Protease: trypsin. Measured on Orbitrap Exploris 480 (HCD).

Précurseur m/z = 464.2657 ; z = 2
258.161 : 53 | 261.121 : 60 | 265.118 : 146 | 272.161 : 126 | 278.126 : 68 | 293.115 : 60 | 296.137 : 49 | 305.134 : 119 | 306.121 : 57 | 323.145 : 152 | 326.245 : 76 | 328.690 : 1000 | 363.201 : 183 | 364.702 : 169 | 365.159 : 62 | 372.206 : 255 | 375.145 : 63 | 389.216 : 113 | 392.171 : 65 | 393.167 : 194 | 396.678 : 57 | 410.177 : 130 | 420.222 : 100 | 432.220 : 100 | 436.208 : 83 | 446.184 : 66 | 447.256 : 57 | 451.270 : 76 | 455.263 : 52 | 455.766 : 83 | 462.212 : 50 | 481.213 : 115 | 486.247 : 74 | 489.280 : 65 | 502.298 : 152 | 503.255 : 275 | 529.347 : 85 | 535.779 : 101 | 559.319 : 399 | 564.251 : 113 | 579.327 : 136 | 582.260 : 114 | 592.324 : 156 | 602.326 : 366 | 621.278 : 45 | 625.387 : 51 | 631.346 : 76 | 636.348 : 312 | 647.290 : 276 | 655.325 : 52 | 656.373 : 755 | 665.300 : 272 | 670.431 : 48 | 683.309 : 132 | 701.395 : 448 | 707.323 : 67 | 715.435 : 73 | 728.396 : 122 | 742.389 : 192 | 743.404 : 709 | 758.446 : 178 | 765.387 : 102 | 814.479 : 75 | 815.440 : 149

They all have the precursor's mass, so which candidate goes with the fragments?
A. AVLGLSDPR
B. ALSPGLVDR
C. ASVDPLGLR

Option B.

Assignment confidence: high, 99%
Ion assignments: 272.16 is b3, 328.69 is y6++, 363.20 is y7-H2O++, 372.21 is y7++, 389.22 is y3, 455.26 is precursor-H2O++, 502.30 is y4, 559.32 is y5, 656.37 is y6, 743.40 is y7